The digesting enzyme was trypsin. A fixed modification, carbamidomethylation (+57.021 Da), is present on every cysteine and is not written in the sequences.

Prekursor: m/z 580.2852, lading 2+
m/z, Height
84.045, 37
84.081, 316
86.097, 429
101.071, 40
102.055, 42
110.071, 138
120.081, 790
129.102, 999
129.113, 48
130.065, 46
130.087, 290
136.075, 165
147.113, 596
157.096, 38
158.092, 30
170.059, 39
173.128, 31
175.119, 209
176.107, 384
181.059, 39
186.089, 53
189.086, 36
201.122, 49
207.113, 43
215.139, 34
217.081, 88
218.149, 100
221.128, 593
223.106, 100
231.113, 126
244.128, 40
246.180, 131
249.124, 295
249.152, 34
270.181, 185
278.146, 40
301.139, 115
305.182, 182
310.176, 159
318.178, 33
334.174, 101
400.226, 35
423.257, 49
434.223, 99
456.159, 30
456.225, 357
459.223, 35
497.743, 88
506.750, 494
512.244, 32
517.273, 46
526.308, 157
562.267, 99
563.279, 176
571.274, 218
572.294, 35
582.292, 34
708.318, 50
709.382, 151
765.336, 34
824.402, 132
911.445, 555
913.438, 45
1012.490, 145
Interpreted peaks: y1-H2O 129.102 | F immonium 120.081 | y1 147.113 | a2 221.128 | y8 911.445 | y9(2+) 506.750 | y8(2+) 456.225 | K-NH3 immonium 84.081 | b2 249.124 | y1-NH3 130.087 | parent-H2O(2+) 571.274 | y3 305.182 | y5-H2O 563.279 | y6 709.382 | y9 1012.490 | y7 824.402 | b2-H2O 231.113 | y2 218.149 | y4 434.223 | int. ES 217.081 | y9-H2O(2+) 497.743 | y2-NH3 201.122 | E immonium 102.055 | int. DK 244.128 | E-H2O immonium 84.045 | int. TS 189.086
ID: FTSDKFESAK
Est. probability: 0.99
Molecular formula: C52H78N12O18; Calculated mass: 1158.5557 Da; Mass error: +0.1 ppm; Share of listed intensity explained: 68%; Order not shown by the fragments: K5-F6